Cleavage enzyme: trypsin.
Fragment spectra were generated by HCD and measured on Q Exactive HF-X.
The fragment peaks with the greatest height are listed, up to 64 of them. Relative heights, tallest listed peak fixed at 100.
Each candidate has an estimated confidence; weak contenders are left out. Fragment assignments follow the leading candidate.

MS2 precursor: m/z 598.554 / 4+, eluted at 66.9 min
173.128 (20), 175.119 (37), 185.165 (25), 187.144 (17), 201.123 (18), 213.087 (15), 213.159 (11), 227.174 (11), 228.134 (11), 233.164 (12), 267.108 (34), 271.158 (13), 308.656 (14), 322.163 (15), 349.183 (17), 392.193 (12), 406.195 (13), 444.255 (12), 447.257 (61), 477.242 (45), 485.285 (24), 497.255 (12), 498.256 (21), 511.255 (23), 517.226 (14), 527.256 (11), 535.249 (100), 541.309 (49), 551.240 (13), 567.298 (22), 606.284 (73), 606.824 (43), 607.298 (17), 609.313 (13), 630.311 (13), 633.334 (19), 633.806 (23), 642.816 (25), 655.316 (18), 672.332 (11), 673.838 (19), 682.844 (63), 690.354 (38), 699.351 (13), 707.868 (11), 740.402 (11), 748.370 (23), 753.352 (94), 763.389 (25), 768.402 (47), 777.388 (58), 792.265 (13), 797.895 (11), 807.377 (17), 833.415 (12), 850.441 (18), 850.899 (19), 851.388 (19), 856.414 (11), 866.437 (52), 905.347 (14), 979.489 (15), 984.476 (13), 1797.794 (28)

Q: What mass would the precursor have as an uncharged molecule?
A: 2390.187 Da, i.e. (m/z − 1.00728) × 4.

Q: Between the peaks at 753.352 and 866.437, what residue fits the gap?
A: The residue matching the gap of 113.085 is leucine or isoleucine (L/I), residue mass 113.084.

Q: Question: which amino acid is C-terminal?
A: Arginine (R)

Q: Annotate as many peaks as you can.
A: 175.119 = y1, 267.108 = b2, 349.183 = y3, 477.242 = y4, 497.255 = b9-H2O²⁺, 527.256 = b4, 606.284 = y5, 633.806 = b12-H2O²⁺, 642.816 = b12²⁺, 655.316 = b6, 690.354 = b13-H2O²⁺, 699.351 = b13²⁺, 753.352 = y6, 763.389 = b14²⁺, 768.402 = b7, 866.437 = y7

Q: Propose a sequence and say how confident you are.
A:
- HELFAGIKDGESLQLFEQSSR (high, 99%)

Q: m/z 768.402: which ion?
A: The peak at m/z 768.402 is b7: the first 7 residues (HELFAGI), charge 1+.

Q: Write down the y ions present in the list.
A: y1, y3, y4, y5, y6 and y7.